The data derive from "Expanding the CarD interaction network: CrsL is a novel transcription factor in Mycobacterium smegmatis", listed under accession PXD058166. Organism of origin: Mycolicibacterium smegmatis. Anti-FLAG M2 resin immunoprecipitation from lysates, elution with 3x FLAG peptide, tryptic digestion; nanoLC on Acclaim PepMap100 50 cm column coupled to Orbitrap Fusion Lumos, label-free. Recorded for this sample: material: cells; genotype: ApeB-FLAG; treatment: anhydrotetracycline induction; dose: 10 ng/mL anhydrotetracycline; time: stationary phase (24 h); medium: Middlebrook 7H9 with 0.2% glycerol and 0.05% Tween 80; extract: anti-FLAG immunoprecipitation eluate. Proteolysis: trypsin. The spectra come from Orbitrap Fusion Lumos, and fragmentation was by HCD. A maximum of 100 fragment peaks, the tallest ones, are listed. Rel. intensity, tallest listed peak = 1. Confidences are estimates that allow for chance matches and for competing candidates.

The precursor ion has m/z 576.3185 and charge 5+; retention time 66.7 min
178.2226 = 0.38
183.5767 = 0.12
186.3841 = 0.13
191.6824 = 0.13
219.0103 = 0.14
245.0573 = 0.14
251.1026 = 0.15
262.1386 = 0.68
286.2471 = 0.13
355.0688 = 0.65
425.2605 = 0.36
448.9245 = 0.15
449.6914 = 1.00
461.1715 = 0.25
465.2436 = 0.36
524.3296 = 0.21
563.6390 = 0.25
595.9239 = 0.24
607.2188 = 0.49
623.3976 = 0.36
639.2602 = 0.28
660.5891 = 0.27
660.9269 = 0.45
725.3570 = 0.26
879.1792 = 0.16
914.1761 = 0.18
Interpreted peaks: 425.2605: y(3), 524.3296: y(4), 623.3976: y(5), 914.1761: y(24)+++, 465.2436: b(4), 725.3570: b(6)
Peptide candidates:
  HVEVPYAATIIDRIEVFDSVVVIHR [0.90]
Modified residues: none; Molecular formula: C132H209N35O37; Monoisotopic mass: 2876.5549 Da; Bonds covered: 6 of 24; Order not fixed by the main ion series: V2-V4, P5-Y6, A7-V20, I23-R25